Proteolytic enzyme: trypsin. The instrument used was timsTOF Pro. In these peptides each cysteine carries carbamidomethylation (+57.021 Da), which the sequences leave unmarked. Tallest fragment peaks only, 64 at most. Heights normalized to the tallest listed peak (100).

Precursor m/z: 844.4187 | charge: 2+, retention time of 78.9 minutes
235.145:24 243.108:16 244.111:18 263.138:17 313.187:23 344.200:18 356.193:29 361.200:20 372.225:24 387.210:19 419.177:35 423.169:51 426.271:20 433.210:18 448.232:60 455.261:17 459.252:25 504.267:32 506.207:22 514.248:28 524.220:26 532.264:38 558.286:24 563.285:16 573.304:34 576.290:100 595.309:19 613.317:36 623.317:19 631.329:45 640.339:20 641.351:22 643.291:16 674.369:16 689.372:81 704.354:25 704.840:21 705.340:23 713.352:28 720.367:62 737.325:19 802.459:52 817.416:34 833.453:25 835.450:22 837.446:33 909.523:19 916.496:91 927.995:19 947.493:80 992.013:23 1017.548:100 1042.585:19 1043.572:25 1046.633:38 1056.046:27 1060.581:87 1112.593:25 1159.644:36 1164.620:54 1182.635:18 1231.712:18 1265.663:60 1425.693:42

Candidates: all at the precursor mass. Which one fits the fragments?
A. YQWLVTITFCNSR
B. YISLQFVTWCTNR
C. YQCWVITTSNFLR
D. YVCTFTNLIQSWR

Option D, YVCTFTNLIQSWR.

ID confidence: 0.99
Ions assigned: 235.145 is a2, 263.138 is b2, 361.200 is y2, 423.169 is b3, 448.232 is y3, 506.207 is b4-H2O, 524.220 is b4, 558.286 is y4-H2O, 576.290 is y4, 689.372 is y5, 704.354 is y11-H2O(2+), 704.840 is y11-NH3(2+), 705.340 is y11-NH3(2+) iso1, 713.352 is y11(2+), 802.459 is y6, 916.496 is y7, 1017.548 is y8, 1164.620 is y9, 1265.663 is y10, 1425.693 is y11